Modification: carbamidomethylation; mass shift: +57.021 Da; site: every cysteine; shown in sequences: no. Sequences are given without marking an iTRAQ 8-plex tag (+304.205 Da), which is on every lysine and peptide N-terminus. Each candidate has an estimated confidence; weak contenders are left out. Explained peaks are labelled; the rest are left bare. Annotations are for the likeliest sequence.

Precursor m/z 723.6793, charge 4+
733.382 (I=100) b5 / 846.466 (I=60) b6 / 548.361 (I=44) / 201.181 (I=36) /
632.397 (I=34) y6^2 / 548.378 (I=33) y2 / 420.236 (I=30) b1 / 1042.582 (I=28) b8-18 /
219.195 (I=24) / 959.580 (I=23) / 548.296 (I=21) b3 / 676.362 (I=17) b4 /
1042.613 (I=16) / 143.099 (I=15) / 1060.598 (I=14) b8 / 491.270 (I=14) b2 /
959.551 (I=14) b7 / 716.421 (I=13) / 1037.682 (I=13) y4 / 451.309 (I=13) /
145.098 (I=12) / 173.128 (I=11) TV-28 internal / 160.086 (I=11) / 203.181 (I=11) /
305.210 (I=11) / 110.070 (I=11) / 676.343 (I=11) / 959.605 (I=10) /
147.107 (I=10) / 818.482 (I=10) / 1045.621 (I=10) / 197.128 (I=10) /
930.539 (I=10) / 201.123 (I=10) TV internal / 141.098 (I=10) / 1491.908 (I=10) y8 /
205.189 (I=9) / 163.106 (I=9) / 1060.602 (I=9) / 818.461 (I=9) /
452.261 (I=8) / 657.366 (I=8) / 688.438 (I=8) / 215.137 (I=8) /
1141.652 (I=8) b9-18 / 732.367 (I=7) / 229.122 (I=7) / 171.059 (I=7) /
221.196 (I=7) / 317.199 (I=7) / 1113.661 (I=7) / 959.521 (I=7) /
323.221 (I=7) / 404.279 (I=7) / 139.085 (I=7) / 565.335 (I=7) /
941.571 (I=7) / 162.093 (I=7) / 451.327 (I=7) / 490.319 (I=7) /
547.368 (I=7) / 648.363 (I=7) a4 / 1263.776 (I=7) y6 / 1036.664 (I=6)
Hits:
- DAGQGLLTVQILDPEGKPK (99%)
Mods: only the fixed ones | Chemical formula: C108[13C]21H219N32[15N]3O38 | Monoisotopic mass: 2890.6896 Da | Mass error: -0.5 ppm | Cleavages seen: 12 of 18 | Protein match: Filamin-C (Flnc, Q8VHX6) | Location: 1569-1587 | Species: Mus musculus | Residues whose order the peaks leave open: V9-I11, L12-D13, P14-E15, G16-K17, P18-K19

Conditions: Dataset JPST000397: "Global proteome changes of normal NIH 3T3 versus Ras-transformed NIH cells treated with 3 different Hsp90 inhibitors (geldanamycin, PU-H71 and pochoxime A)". The sample derives from Mus musculus. The enzyme used for digestion was trypsin. The measurements were made on TripleTOF 5600.